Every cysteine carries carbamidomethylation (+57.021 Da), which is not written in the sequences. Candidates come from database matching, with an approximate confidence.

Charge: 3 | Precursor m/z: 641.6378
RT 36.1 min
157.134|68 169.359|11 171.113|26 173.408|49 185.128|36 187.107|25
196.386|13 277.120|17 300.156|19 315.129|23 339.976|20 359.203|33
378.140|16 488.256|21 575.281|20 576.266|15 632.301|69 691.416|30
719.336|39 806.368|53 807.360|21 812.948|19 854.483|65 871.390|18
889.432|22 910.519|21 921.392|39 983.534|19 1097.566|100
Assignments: 171.113: b2, 300.156: b3, 359.203: y3, 575.281: y5, 576.266: b5, 632.301: y6, 719.336: y7, 806.368: y8, 889.432: b8, 921.392: y9
Leading candidate: AVEFEIAELDSSGSEPSR
How sure: 99%
Could also be: none
Elemental formula: C81H127N21O33
Share of listed intensity explained: 36%
Protein: Uncharacterized protein (FEAC_21220, A0A0D8FS95)
Species: Ferrimicrobium acidiphilum
Residues whose order the peaks leave open: A1-V2, F4-E5, I6-E8, S14-E15, P16-R18

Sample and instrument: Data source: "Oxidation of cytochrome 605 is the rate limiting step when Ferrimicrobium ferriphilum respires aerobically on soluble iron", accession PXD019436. The sample comes from Ferrimicrobium acidiphilum DSM 19497. Recorded for this sample: strain: DSM 19497; material: cells. enzyme=trypsin. Instrument = Orbitrap Fusion; fragmentation = HCD.